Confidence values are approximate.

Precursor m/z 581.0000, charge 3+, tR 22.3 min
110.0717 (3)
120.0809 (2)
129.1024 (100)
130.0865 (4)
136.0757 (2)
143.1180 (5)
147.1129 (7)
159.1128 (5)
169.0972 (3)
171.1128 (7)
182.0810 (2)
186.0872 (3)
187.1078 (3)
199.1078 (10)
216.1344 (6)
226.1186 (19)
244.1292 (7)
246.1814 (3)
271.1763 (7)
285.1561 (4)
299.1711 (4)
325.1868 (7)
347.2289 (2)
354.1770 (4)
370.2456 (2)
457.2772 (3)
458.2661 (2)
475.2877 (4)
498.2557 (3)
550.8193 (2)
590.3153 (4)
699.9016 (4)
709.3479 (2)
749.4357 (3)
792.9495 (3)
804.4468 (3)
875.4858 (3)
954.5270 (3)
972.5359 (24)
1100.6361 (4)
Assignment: [Carbamidomethyl]-VSVAGGIKPATIDQTVK, 90%
Monoisotopic mass: 1739.9781 Da
Error: +0.0 ppm
Intensity explained: 88%
Bonds covered: 12 of 16
Residues the ladder does not order: A4-I7, T11-I12
Matched peaks: 147.11 = y1 +K | 246.18 = y2 +V | 347.23 = y3 +T | 475.29 = y4 +Q | 590.32 = y5 +D | 804.45 = y7 +TI | 875.49 = y8 +A | 972.54 = y9 +P | 1100.64 = y10 +K | 550.82 = y10^2 | 699.90 = y14^2 | 749.44 = y15^2 +V | 792.95 = y16^2 +S | 244.13 = b2 +[Carbamidomethyl]-VS | 130.09 = y1-NH3 | 457.28 = y4-H2O | 458.27 = y4-NH3 | 954.53 = y9-H2O | 226.12 = b2-H2O | 325.19 = b3-H2O | 129.10 = a1 | 216.13 = a2 | 143.12 = internal VA-CO | 159.11 = internal SV-CO | 169.10 = internal PA | 171.11 = internal VA | 186.09 = internal AGG | 187.11 = internal SV | 285.16 = internal VAGG | 299.17 = internal AGGI | 498.26 = internal PATID

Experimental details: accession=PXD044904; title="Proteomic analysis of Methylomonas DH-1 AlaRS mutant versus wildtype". Sample source (organism): Methylomonas sp. The study asks why a single-point mutation (L219M) in alanyl-tRNA synthetase raises lactate tolerance in the methanotroph Methylomonas sp. DH-1. Whole-cell proteomes of strains carrying wild-type AlaRS or AlaRS L219M were compared under normal growth and lactate stress. Recorded for this sample: strain: DH-1; material: cells; medium: nitrate mineral salts medium with 20% methane. The peptides come from proteins digested with trypsin. Instrument = Q Exactive Plus; fragmentation = HCD.